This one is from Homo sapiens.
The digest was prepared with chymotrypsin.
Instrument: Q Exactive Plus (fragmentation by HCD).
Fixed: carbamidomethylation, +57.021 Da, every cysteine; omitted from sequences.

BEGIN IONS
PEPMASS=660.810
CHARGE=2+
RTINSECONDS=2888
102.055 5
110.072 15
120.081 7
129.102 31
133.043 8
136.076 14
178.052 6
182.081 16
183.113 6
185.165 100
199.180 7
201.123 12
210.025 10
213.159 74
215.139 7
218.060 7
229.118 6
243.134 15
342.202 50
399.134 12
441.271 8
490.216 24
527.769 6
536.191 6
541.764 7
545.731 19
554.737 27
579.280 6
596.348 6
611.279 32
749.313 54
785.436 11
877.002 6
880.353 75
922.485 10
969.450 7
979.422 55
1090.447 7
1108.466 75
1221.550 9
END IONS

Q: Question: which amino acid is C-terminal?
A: It is tyrosine (Y).

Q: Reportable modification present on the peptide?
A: None.

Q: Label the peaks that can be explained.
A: {"182.081": "y1", "399.134": "y3", "536.191": "y4", "749.313": "y6", "880.353": "y7", "979.422": "y8", "490.216": "y8^2", "1108.466": "y9", "554.737": "y9^2", "1221.550": "y10", "611.279": "y10^2", "213.159": "b2", "342.202": "b3", "441.271": "b4", "785.436": "b7", "922.485": "b8", "541.764": "b9^2", "1090.447": "y9-18", "545.731": "y9-18^2", "185.165": "a2", "201.123": "EV-28 internal", "215.139": "LE-28 internal", "218.060": "CG internal", "229.118": "EV internal", "243.134": "LE internal", "102.055": "imm E", "110.072": "imm H", "133.043": "imm C(cam)", "136.076": "imm Y"}

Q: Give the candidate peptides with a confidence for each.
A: {"VLEVMGRHCGY": "near certain, 99%"}

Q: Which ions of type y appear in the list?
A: y1, y3, y4, y6, y7, y8, y9 and y10.